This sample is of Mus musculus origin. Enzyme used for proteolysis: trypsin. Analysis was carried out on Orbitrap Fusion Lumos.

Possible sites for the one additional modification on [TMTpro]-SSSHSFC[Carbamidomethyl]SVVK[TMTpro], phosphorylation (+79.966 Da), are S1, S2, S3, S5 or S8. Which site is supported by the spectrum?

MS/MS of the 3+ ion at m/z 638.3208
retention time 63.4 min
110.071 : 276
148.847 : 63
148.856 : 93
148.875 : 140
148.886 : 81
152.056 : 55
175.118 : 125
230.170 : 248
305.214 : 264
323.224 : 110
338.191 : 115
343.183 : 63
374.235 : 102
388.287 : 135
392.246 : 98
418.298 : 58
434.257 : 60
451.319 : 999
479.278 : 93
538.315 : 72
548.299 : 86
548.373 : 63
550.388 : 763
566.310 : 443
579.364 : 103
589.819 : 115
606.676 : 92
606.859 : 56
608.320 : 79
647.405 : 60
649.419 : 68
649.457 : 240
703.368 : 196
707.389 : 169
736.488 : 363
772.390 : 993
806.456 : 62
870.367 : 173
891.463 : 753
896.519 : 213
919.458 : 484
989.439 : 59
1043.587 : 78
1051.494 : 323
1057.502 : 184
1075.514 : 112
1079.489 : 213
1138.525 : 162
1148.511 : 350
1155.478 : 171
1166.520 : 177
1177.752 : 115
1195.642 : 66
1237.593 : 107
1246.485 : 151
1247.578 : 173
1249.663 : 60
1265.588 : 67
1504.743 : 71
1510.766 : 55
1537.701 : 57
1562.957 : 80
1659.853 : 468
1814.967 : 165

Position of the modification: S5. Written out: [TMTpro]-SSSHS[Phospho]FC[Carbamidomethyl]SVVK[TMTpro]. Fits S5, not S3: b(3) at 566.310 and b(4) at 703.368. Ion evidence (b(2) at 479.278, b(3) at 566.310 and b(4) at 703.368) fits S5, not S2. Placement on S5 fits y(4) at 736.488, b(5) at 870.367 and y(5) at 896.519; placement on S8 does not.

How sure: high, 95%
Fragment matches:
- 451.319: y(1) +K[TMTpro]
- 550.388: y(2) +V
- 649.457: y(3) +V
- 736.488: y(4) +S
- 896.519: y(5) +C[Carbamidomethyl]
- 1043.587: y(6) +F
- 392.246: b(1) +[TMTpro]-S
- 479.278: b(2) +S
- 566.310: b(3) +S
- 703.368: b(4) +H
- 870.367: b(5) +S[Phospho]
- 1249.663: y(8)-H3PO4
- 548.299: b(3)-H2O
- 343.183: b(4)-H2O++
- 772.390: b(5)-H3PO4
- 919.458: b(6)-H3PO4
- 1079.489: b(7)-H3PO4
- 1166.520: b(8)-H3PO4
- 1246.485: b(8)-H2O
- 1265.588: b(9)-H3PO4
- 538.315: a(3)
- 110.071: Imm-H
- 305.214: cleaved tag